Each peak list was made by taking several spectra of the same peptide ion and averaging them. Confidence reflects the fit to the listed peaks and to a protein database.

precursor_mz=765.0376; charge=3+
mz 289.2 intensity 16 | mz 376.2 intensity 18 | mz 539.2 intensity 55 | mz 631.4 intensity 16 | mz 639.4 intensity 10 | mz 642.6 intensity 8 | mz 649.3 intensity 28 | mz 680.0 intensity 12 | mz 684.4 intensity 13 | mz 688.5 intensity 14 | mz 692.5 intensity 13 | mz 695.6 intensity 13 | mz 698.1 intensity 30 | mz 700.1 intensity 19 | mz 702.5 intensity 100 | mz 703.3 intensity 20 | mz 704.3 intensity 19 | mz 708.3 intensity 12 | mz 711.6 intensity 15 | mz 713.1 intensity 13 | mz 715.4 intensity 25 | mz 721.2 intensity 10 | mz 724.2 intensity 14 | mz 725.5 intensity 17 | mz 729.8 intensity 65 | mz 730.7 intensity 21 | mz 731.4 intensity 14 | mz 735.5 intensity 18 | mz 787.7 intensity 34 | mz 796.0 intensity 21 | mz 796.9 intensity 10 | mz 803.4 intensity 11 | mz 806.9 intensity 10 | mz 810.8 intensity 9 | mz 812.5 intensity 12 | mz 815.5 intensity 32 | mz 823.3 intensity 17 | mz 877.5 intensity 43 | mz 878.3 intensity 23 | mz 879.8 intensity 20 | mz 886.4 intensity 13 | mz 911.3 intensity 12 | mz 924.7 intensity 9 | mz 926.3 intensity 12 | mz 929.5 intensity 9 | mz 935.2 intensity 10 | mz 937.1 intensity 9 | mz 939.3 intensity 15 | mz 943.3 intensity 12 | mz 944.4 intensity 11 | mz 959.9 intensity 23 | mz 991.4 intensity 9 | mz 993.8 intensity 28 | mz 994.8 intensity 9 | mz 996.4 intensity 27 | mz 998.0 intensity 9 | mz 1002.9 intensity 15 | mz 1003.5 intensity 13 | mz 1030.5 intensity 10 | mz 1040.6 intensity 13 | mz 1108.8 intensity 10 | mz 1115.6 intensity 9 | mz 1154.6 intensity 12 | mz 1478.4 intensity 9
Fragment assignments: {"289.2": "y2", "376.2": "y3", "539.2": "y4", "631.4": "b6-H2O", "649.3": "b6", "684.4": "y5-H2O", "695.6": "b14-H2O 2+", "702.5": "y5", "787.7": "b16-H2O 2+", "815.5": "y6", "823.3": "y15 2+", "877.5": "b8", "879.8": "y16 2+", "886.4": "y7", "959.9": "b18 2+", "1002.9": "b19 2+", "1030.5": "y19 2+"}
Leading candidate: AYTEAIDLGSDSALAIYYSNR
Chance of being right: 0.99
Protein match: DnaJ homolog subfamily C member 7 homolog (SPBC543.02c, Q9HGM9)
Residues whose order the peaks leave open: A1-Y2, T3-A5, D7-L8, G9-L14, N20-R21

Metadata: Taxonomy: Schizosaccharomyces pombe. For these spectra the fragmentation method was CID. Fragment masses are of low resolution, good to about 0.5 m/z.